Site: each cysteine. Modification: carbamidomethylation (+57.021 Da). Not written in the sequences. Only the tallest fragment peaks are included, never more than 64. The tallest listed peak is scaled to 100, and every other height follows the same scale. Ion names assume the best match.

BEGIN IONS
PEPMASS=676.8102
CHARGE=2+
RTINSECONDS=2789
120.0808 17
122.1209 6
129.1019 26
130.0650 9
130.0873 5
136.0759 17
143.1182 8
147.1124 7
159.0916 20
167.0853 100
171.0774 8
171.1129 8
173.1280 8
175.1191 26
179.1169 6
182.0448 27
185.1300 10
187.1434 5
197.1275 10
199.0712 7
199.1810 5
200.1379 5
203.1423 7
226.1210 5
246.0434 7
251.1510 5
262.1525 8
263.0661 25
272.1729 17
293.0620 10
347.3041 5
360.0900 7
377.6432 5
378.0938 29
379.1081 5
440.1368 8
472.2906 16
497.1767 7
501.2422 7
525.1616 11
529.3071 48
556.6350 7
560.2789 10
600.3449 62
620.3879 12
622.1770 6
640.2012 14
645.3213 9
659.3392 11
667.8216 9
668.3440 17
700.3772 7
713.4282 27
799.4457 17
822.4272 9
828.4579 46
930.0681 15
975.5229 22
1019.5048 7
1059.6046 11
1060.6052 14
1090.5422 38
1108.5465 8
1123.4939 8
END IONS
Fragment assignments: 175.1191 is y1; 472.2906 is y4; 529.3071 is y5; 600.3449 is y6; 713.4282 is y7; 828.4579 is y8; 975.5229 is y9; 1090.5422 is y10; 263.0661 is b2; 378.0938 is b3; 525.1616 is b4; 640.2012 is b5; 199.0712 is b2-CH4SO; 360.0900 is b3-H2O; 622.1770 is b5-H2O; 185.1300 is internal IA; 120.0808 is imm F
Peptide matches: {"DM(ox)DFDIAGPSIR": "secure"}
PTMs: oxidation on M2; Formula: C57H89N15O21S; Mass error: -1.5 ppm; Bonds covered: 8 of 11; From protein: Non-selective voltage-gated ion channel VDAC1 (VDAC1, P21796); Species: Homo sapiens; Measured neutral mass: 1351.606 Da; Cleavage: one end was not made by the enzyme

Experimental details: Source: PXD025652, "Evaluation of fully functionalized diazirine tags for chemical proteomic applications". Biological source: Homo sapiens. Digestion enzyme: trypsin. Instrument used: Orbitrap Fusion Lumos. Fragmentation used: HCD.